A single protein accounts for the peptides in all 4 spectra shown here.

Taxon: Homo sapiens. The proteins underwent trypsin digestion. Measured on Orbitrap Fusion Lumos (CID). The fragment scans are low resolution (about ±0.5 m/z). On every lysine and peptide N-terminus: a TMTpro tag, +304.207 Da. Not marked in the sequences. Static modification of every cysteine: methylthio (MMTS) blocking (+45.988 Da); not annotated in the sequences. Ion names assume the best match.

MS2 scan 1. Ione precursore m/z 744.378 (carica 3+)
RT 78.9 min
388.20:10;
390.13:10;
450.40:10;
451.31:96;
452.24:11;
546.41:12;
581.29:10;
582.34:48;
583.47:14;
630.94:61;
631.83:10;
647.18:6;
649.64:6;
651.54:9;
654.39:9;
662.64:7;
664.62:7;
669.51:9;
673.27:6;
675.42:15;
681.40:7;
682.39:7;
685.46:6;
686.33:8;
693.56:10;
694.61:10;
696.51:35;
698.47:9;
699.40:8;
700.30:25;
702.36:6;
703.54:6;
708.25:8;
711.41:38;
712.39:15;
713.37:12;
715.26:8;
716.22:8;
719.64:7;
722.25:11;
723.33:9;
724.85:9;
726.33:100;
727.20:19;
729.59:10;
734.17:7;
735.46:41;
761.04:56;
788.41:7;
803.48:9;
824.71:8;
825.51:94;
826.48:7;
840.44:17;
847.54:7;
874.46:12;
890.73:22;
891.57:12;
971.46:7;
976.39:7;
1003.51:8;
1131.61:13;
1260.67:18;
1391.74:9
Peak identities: y1 = 451.31 | y2 = 582.34 | y3 = 711.41 | y4 = 840.44 | y5 = 971.46 | b2 = 546.41 | b4 = 803.48 | b5 = 874.46 | b6 = 1003.51 | b7 = 1131.61 | b8 = 1260.67 | b8 2+ = 630.94 | b9 = 1391.74 | b9 2+ = 696.51 | b10 2+ = 761.04 | b11 2+ = 825.51 | y1 isotope = 452.24 | y2 isotope = 583.47 | y3 isotope = 712.39
Candidates:
1. QLQEAEQEMEEMK | 0.99

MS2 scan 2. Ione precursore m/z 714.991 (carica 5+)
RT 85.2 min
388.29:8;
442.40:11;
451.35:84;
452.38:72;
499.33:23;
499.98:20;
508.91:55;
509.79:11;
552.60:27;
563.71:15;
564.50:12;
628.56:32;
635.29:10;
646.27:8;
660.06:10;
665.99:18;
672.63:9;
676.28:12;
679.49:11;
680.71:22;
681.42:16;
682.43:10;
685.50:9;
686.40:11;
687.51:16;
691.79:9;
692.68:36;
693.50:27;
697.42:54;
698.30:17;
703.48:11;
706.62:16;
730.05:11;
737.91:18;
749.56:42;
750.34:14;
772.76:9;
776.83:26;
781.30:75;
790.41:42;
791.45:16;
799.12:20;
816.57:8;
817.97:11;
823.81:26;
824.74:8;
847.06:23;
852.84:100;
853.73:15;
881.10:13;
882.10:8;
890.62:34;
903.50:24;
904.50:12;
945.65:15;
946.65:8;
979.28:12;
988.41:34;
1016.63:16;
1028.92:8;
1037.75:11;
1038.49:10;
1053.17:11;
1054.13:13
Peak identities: y1 = 451.35 | y5 2+ = 628.56 | y7 2+ = 749.56 | y16 3+ = 852.84 | b3 = 676.28 | b4 = 790.41 | b5 = 903.50 | b6 = 1016.63 | b14 2+ = 988.41 | b15 2+ = 1037.75 | b4 isotope = 791.45 | b5 isotope = 904.50
Candidates:
1. ELENLLSQEEEENIVLEEENKK | 0.99

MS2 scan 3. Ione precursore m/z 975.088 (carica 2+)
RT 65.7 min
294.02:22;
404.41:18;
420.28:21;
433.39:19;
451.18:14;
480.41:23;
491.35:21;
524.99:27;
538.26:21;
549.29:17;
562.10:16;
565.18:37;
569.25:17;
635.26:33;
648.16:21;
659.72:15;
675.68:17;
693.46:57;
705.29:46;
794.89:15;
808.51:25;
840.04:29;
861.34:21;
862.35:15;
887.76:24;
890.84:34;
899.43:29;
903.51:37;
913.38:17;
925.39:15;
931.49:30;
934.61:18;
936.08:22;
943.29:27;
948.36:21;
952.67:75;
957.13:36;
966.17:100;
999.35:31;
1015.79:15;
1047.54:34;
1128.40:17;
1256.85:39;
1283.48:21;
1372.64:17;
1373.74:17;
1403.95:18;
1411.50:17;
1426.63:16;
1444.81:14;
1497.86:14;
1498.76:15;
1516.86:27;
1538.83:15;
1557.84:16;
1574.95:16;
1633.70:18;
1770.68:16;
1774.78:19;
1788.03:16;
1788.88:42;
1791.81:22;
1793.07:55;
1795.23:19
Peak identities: y1 = 451.18 | y2 = 565.18 | y3 = 693.46 | y5 = 934.61 | y9 = 1403.95 | y10 = 1516.86 | b3 = 659.72 | b5 = 887.76 | b6 = 1015.79 | b8 = 1256.85 | b10 = 1498.76 | b1 or y1-H2O = 433.39 | precursor-H2O 2+ = 966.17
Candidates:
1. QLLEVQLQQNK | 0.99

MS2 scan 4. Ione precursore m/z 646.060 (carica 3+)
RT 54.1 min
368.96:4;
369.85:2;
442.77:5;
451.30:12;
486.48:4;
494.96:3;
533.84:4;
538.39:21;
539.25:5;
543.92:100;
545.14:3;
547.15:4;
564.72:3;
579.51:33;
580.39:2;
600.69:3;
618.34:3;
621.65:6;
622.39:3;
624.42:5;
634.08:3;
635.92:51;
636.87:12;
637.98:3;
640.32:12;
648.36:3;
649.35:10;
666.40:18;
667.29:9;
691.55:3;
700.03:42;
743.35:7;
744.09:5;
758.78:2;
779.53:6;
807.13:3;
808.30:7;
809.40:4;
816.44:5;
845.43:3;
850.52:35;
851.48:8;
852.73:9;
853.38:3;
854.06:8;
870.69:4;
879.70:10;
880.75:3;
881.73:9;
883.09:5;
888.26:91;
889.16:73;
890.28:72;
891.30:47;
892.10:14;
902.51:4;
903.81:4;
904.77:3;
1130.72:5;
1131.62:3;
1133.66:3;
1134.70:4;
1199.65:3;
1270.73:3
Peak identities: y1 = 451.30 | y2 = 538.39 | y3 = 666.40 | y4 = 779.53 | y5 = 850.52 | y8 = 1199.65 | b4 2+ = 543.92 | b5 2+ = 579.51 | b6 = 1270.73 | b6 2+ = 635.92 | b7 2+ = 700.03 | y3-H2O = 648.36 | y3-NH3 = 649.35 | precursor-H2O 3+ = 640.32 | y2 isotope = 539.25 | y3 isotope = 667.29 | y5 isotope = 851.48
Candidates:
1. KFSDAIQSK | 0.99

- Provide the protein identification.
  Golgin subfamily B member 1 (GOLGB1, Q14789).